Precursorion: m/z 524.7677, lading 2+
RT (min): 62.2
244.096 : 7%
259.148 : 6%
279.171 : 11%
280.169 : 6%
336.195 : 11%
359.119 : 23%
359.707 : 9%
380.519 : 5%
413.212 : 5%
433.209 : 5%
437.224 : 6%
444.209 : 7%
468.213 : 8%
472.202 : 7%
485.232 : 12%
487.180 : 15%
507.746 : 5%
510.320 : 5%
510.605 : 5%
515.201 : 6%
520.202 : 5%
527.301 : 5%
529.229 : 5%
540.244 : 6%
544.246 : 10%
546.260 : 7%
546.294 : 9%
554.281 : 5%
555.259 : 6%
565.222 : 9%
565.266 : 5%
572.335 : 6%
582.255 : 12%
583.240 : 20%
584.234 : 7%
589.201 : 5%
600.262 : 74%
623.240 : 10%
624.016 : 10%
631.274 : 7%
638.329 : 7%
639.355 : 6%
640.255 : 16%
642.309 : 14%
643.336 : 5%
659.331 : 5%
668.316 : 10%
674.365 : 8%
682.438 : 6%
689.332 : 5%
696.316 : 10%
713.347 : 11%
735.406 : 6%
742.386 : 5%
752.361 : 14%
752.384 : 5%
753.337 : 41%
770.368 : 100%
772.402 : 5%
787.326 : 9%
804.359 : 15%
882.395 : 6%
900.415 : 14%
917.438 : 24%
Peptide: LQNEDLGFL
Confidence in the match: possible
Alternative assignments: QLNEDLGFL [possible]
Two adjacent residues could be the other way round.
Ion assignments for the first candidate:
m/z 770.37: b7
m/z 600.26: b5
m/z 753.34: b7-NH3
m/z 917.44: b8
m/z 359.12: int NED
m/z 583.24: b5-NH3
m/z 487.18: int QNED
m/z 752.36: b7-H2O
m/z 900.42: b8-NH3
m/z 582.26: b5-H2O
m/z 485.23: b4
m/z 713.35: b6
m/z 336.20: y3
m/z 279.17: y2
m/z 696.32: b6-NH3
m/z 546.29: y5-H2O
m/z 468.21: b4-NH3
m/z 472.20: int NEDL
m/z 433.21: int DLGF

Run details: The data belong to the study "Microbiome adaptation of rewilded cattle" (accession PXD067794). Species sampled: Bos taurus. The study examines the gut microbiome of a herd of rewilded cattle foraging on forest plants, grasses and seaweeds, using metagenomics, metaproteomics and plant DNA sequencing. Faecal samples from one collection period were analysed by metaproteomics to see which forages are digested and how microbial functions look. Conditions of this sample: material: feces; setting: rewilded free-ranging herd, forest and coastal foraging; extract: microbial cell protein, in-gel tryptic digest. Protease: trypsin. Note that the instrument was timsTOF Pro.